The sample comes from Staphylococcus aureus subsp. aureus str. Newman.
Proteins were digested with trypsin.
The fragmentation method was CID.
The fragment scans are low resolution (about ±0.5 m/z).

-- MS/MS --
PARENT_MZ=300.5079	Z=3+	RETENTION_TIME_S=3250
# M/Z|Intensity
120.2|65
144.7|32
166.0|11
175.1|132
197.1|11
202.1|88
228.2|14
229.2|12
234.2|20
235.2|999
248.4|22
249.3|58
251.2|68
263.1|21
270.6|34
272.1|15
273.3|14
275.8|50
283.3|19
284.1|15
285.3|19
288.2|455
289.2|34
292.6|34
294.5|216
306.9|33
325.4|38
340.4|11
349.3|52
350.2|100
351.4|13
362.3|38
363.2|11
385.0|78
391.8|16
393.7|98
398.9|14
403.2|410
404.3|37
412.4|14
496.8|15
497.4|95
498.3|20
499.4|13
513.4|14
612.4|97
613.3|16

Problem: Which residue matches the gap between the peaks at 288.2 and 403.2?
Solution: For a gap of 115.0, the match is aspartate (D), with residue mass 115.0.

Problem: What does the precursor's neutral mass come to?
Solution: The neutral mass is 898.502 Da, from (m/z − 1.00728) × 3.

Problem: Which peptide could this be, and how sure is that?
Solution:
* IHVFDIR [0.99]

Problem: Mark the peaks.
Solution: 120.2 immonium F | 144.7 y2²⁺ | 175.1 y1 | 202.1 y3²⁺ | 249.3 b4²⁺ | 251.2 b2 | 275.8 y4²⁺ | 288.2 y2 | 294.5 p-H2O³⁺ | 306.9 b5²⁺ | 325.4 y5²⁺ | 350.2 b3 | 351.4 b3+i | 393.7 y6²⁺ | 403.2 y3 | 404.3 y3+i | 497.4 b4 | 498.3 b4+i | 612.4 b5 | 613.3 b5+i